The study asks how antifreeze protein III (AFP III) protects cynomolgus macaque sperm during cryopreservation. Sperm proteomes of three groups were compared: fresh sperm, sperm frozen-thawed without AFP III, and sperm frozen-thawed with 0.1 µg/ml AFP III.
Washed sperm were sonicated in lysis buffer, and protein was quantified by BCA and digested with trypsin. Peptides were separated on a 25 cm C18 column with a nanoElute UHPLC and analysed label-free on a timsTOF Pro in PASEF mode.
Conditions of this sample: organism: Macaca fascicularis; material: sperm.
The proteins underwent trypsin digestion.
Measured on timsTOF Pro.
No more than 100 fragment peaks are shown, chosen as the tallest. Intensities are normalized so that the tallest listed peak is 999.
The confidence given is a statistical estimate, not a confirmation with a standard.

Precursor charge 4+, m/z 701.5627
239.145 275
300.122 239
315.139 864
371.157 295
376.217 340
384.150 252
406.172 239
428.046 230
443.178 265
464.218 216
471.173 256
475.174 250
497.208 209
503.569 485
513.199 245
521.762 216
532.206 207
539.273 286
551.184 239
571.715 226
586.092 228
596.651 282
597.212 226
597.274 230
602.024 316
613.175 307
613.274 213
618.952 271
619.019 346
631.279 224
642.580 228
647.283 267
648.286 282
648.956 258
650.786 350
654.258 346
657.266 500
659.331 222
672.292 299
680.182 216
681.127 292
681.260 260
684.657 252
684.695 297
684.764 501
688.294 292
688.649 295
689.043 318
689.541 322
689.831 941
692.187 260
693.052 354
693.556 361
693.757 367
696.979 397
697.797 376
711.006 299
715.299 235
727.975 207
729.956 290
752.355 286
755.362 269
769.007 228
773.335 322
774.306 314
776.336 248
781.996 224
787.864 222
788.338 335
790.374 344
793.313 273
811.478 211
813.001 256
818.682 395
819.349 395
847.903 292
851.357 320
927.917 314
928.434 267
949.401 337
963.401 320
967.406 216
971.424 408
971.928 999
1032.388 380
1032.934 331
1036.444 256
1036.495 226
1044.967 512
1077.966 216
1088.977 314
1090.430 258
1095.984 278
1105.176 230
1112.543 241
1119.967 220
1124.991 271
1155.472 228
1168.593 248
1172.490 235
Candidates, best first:
1. WQQGNTFSC(+57.02)SVMHEALHNHYTQK [good, 90%]
Chemical formula: C121H175N37O37S2 | Mass error: -6.2 ppm | Bonds covered: 10 of 22 | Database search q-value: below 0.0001
Peak identities:
  315.139 b2
  376.217 y3
  464.218 y7²⁺
  503.569 y12³⁺
  539.273 y4
  618.952 y15³⁺
  696.979 y17³⁺
  715.299 b6
  773.335 b13-H2O²⁺
  790.374 y6
  847.903 y14²⁺
  927.917 y15²⁺
  949.401 b8
  971.424 y16²⁺
  1036.444 y17-NH3²⁺
  1044.967 y17²⁺
  1172.490 y20-NH3²⁺